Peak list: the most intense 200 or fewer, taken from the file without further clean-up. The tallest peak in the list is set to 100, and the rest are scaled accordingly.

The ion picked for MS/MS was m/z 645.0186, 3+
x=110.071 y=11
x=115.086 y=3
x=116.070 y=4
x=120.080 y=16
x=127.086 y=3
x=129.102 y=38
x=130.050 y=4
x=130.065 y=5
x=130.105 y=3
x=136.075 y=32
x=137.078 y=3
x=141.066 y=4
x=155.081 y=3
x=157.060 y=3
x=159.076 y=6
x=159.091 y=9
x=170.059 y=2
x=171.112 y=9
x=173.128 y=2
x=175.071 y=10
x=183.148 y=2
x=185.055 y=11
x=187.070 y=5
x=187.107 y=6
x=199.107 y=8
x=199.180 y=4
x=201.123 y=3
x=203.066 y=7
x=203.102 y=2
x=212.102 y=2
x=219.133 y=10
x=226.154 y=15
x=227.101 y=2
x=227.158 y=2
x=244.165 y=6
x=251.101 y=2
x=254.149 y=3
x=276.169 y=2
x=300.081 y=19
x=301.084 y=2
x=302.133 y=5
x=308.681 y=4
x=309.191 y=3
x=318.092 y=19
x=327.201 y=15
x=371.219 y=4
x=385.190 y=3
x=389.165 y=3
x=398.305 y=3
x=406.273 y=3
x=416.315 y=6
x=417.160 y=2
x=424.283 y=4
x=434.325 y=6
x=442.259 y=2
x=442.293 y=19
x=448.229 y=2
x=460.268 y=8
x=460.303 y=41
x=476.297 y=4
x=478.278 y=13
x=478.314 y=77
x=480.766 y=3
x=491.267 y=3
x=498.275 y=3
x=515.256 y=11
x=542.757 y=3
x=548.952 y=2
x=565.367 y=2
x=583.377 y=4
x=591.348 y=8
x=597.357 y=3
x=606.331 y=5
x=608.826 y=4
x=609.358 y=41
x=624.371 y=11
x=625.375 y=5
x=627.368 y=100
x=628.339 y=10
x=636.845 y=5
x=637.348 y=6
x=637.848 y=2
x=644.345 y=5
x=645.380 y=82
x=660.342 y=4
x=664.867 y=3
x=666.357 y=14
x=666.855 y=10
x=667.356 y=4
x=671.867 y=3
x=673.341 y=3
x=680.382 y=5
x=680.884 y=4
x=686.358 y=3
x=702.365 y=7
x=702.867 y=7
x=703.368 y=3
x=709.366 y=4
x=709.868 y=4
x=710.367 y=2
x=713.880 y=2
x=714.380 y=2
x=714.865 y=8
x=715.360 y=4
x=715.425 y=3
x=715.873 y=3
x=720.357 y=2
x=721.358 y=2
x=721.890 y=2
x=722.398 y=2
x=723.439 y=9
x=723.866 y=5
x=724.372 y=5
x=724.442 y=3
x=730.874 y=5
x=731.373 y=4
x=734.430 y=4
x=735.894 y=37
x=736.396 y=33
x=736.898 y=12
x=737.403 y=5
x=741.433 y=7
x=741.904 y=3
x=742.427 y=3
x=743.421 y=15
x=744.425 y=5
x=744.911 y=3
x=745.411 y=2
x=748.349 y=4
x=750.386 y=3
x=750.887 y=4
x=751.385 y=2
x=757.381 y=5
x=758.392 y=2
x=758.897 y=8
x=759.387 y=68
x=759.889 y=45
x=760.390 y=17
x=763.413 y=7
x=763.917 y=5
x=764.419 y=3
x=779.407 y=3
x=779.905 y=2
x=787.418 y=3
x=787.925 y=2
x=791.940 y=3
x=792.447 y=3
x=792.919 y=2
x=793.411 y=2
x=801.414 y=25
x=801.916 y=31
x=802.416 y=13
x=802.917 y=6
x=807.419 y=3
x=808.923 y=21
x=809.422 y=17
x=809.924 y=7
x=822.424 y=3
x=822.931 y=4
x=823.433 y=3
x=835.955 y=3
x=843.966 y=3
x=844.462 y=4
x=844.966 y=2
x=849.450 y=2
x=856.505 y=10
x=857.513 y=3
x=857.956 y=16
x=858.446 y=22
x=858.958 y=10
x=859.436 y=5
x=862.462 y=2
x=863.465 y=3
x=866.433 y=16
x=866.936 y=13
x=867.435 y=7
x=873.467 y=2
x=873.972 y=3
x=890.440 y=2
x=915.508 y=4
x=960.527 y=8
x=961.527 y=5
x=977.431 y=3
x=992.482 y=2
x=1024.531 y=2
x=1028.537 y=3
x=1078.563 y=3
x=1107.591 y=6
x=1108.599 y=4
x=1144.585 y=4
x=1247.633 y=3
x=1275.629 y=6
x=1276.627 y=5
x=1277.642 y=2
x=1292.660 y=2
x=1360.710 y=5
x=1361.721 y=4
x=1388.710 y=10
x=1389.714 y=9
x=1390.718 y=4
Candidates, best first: {"TPKPTVVWYRNQMLIS": "very likely, 90%"}
Modifications: none
Formula: C89H141N23O23S
Explained intensity: 19%
Species: Homo sapiens
Observed mass: 1932.034 Da
Interpreted peaks: 735.894: b12++, 736.396: b12++ isotope, 136.075: immonium Y, 801.916: b13++ isotope, 801.414: b13++, 857.956: b14++, 327.201: b3, 802.416: b13++ 2nd isotope, 736.898: b12++ 2nd isotope, 624.371: b6, 219.133: y2, 723.439: b7, 159.091: immonium W, 171.112: a2, 199.107: b2, 802.917: b13++ 3rd isotope, 606.331: b10-NH3++, 737.403: b12++ 3rd isotope, 625.375: b6 isotope, 724.442: b7 isotope, 309.191: b3-H2O, 254.149: b5-H2O++, 137.078: immonium Y isotope, 201.123: y2-H2O, 671.867: b11++, 849.450: b14-NH3++, 1024.531: y8
Looks chimeric with: DSDVGEFRAVTELGRPDA, 3+, precursor 645.31. Ions: 203.066: b2, 302.133: y3, 318.092: b3, 417.160: b4, 515.256: y5, 628.339: y6, 757.381: y7, 977.431: b9, 1028.537: y10

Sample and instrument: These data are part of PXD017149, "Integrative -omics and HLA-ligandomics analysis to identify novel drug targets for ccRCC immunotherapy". Organism of origin: Homo sapiens. Sample details: material: tumor tissue; clinical group: clear cell renal cell carcinoma; extract: HLA class II peptides (Tü39 and L243 immunoprecipitation). Measurement was carried out with no protease digestion. Spectra were acquired by HCD fragmentation; the instrument was LTQ Orbitrap.